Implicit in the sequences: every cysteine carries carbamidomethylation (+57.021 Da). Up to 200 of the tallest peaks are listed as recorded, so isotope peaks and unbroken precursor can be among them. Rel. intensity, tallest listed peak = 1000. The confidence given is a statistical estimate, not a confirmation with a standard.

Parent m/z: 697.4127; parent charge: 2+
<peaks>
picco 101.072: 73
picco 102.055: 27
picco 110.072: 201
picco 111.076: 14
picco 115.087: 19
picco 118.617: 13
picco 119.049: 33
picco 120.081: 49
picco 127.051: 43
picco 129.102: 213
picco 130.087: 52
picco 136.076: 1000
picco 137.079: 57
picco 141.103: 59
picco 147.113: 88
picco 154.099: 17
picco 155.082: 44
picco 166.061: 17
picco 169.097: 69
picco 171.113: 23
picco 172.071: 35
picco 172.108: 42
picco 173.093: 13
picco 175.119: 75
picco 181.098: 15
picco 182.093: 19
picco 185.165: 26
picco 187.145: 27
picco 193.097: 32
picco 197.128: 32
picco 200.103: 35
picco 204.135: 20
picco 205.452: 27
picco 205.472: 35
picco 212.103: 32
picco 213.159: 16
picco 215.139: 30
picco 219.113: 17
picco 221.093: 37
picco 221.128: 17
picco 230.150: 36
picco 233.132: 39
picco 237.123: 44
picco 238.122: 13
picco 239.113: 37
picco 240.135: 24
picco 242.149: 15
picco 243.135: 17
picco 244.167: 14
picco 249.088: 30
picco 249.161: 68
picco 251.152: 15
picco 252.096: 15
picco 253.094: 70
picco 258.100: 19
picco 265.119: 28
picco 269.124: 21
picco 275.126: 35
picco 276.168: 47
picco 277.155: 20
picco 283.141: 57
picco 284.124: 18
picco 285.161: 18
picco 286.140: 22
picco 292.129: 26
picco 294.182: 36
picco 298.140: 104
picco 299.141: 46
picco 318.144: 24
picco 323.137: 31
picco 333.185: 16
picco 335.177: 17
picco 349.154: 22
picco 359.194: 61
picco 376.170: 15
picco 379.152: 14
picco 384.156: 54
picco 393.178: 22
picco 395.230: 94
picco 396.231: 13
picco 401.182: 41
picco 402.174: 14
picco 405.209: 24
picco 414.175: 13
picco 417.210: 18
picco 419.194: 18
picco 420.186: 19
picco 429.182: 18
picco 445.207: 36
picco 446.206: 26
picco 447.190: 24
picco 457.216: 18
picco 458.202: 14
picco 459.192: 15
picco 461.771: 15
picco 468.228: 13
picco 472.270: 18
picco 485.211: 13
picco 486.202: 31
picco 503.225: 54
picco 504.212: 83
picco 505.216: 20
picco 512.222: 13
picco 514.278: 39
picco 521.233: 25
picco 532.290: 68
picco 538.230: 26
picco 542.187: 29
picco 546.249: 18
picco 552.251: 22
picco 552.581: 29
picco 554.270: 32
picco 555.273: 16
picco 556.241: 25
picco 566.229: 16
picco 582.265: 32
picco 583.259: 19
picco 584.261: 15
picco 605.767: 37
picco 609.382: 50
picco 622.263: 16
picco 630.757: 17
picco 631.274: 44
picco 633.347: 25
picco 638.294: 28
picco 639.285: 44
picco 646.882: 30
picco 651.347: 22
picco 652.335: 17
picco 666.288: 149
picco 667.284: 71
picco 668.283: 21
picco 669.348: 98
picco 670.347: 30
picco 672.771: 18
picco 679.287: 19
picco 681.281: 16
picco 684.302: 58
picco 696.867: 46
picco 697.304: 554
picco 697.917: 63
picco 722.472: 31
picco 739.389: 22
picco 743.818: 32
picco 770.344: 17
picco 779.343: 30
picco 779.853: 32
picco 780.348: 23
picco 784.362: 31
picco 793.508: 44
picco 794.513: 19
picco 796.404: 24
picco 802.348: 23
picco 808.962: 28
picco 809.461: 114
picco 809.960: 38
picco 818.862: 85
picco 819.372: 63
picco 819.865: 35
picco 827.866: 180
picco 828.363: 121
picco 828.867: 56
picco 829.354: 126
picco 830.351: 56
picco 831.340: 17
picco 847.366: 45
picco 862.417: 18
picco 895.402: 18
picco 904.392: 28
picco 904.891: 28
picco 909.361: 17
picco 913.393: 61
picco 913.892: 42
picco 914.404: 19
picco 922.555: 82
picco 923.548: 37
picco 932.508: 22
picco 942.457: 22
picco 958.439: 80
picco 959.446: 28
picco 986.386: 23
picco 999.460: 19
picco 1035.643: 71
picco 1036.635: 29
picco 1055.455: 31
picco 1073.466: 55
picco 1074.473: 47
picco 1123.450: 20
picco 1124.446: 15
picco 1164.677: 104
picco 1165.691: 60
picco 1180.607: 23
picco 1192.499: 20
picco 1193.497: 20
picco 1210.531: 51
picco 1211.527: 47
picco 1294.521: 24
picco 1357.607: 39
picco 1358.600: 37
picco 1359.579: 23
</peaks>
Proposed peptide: TKEIEAIHAILR, probability 90%
Mods: none
Elemental formula: C62H108N18O18
Precursor error: +1.4 ppm
Bonds covered: 8 of 11
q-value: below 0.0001
From protein: Thyroid receptor-interacting protein 11 (TRIP11, Q15643)
Protein positions: 54-65
Species: Homo sapiens
Fragment matches: 102.055 = imm E, 110.072 = imm H, 111.076 = imm H isotope, 175.119 = y1, 230.150 = b2, 359.194 = b3, 609.382 = y5, 646.882 = y11++, 722.472 = y6, 793.508 = y7, 794.513 = y7 isotope, 922.555 = y8, 1035.643 = y9, 1164.677 = y10, 1165.691 = y10 isotope

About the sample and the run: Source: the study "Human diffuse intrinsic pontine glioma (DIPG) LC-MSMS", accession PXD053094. Species: Homo sapiens. Conditions of this sample: material: anti-Flag immunoprecipitate from whole-cell lysate; extract: Flag affinity pull-down, SDS-PAGE gel bands. The proteins had been digested by trypsin. The measurements used Q Exactive HF as the mass spectrometer and HCD for fragmentation.